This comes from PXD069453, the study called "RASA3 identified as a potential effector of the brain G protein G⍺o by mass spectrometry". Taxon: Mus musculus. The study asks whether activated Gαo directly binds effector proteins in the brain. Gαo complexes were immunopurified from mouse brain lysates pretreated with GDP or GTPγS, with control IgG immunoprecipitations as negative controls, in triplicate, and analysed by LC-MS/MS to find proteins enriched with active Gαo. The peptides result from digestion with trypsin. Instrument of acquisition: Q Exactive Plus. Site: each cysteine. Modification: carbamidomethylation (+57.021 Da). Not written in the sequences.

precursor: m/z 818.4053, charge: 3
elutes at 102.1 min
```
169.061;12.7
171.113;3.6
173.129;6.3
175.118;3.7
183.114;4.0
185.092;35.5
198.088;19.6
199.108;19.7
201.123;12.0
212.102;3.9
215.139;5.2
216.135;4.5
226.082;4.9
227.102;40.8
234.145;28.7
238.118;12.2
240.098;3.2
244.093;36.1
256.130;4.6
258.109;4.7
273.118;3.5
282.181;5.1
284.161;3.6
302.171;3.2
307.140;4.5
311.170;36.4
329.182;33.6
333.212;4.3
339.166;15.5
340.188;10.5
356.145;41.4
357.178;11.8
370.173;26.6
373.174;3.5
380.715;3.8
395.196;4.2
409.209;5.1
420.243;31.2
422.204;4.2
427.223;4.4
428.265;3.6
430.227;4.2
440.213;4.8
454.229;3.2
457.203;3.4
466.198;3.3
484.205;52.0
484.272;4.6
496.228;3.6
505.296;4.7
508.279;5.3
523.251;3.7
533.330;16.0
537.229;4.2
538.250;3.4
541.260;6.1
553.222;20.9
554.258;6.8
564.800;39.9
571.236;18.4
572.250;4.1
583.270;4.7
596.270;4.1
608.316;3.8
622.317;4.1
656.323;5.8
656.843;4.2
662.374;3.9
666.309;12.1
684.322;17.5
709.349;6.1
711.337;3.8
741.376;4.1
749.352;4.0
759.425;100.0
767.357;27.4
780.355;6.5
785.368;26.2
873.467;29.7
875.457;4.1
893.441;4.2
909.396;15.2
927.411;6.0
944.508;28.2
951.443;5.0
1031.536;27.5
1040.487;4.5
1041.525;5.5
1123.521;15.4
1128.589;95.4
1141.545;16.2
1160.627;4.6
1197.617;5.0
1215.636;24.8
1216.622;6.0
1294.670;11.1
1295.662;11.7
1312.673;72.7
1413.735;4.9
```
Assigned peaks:
- 234.15: y(2)
- 333.21: y(3)
- 420.24: y(4)
- 533.33: y(5)
- 662.37: y(6)
- 759.43: y(7)
- 873.47: y(8)
- 944.51: y(9)
- 1031.54: y(10)
- 1128.59: y(11)
- 564.80: y(11)^2
- 1215.64: y(12)
- 608.32: y(12)^2
- 1312.67: y(13)
- 656.84: y(13)^2
- 1413.74: y(14)
- 244.09: b(3)
- 357.18: b(4)
- 454.23: b(5)
- 583.27: b(6)
- 927.41: b(9)
- 1040.49: b(10)
- 1141.55: b(11)
- 216.14: y(2)-18
- 1197.62: y(12)-18
- 1294.67: y(13)-18
- 1295.66: y(13)-17
- 169.06: b(2)-18
- 226.08: b(3)-18
- 339.17: b(4)-18
- 909.40: b(9)-18
- 1123.52: b(11)-18
- 329.18: a(4)
- 171.11: int GL
- 173.13: int SL-28
- 183.11: int SL-18
- 185.09: int PS
- 199.11: int TP
- 201.12: int SL
- 212.10: int NP
- 215.14: int LT
- 227.10: int PE
- 238.12: int PSA-18
- 240.10: int EQ-18
- 256.13: int PSA
- 258.11: int EQ
- 273.12: int SAN
- 284.16: int SLT-18
- 302.17: int SLT
- 340.19: int LPE
- 356.15: int PEE
- 370.17: int PSAN
- 430.23: int QSLT
- 440.21: int PSPSA
- 484.21: int PEEQ
- 554.26: int PSPSAN
- 571.24: int PEEQS
- 596.27: int PSANPE
- 684.32: int PEEQSL
Ranking:
1. EGGLPEEQSLTPSPSANPEISVSK, probability 99%
Mods: none
Molecular formula: C104H169N27O41
Precursor mass error: -1.2 ppm
Cleavages seen: 18 of 23
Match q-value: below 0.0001
Source protein: LIM and calponin homology domains-containing protein 1 (Limch1, Q3UH68)
Organism: Mus musculus
Precursor neutral mass: 2452.194 Da
Order taken from the database: E1-G3, E7-S9, S23-K24